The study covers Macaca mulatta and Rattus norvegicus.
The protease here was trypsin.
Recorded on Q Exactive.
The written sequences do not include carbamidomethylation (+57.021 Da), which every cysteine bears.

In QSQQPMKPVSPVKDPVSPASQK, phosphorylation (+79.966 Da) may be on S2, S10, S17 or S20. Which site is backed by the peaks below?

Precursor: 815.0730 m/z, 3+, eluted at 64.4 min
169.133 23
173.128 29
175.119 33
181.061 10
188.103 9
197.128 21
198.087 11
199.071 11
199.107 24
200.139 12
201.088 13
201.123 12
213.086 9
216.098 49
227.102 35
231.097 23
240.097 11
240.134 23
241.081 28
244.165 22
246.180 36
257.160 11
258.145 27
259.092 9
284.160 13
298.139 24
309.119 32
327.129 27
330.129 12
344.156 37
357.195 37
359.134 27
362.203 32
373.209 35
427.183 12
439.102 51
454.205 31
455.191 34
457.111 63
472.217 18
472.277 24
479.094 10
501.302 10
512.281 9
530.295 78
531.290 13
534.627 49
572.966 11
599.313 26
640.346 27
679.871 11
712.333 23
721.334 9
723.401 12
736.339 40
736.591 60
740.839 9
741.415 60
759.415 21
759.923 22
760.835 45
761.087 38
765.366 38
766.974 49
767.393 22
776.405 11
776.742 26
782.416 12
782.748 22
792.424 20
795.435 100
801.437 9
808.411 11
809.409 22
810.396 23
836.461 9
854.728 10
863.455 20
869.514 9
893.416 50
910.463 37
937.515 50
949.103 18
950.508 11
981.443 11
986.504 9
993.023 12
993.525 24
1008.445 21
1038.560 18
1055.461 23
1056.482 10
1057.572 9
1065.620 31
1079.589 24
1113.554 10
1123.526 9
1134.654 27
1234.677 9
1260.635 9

The evidence from y3 at 362.203 and y5 at 530.295 fits S17 and not S20. Modification at S17 explains y8 at 893.416 and y9 at 1008.445; modification at S10 does not. The ions b2 at 216.098, b3 at 344.156 and y8 at 893.416 fit S17 and not S2. S17 carries the modification: QSQQPMKPVSPVKDPVS[Phospho]PASQK.

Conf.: 98%
Fragment matches:
188.103  a2
198.087  b2-H2O
199.071  b2-NH3
216.098  b2
257.160  y2-H2O
258.145  y2-NH3
284.160  int(PVS)
327.129  b3-NH3
344.156  b3
357.195  int(PMK)
362.203  y3
454.205  b4-H2O
455.191  b4-NH3
472.217  b4
512.281  y5-H2O
530.295  y5
599.313  y6-H3PO4
640.346  int(PMKPVS)
759.415  y15-H3PO4²⁺
759.923  y15-H3PO4²⁺ M+1
767.393  b14-NH3²⁺
782.416  precursor-H3PO4³⁺
782.748  precursor-H3PO4³⁺ M+1
795.435  y8-H3PO4
808.411  y15²⁺
810.396  b7-H2O
863.455  y16-H2O²⁺
893.416  y8
910.463  y9-H3PO4
937.515  y18-H3PO4²⁺
986.504  y18²⁺
1008.445  y9
1038.560  y10-H3PO4
1234.677  y12-H3PO4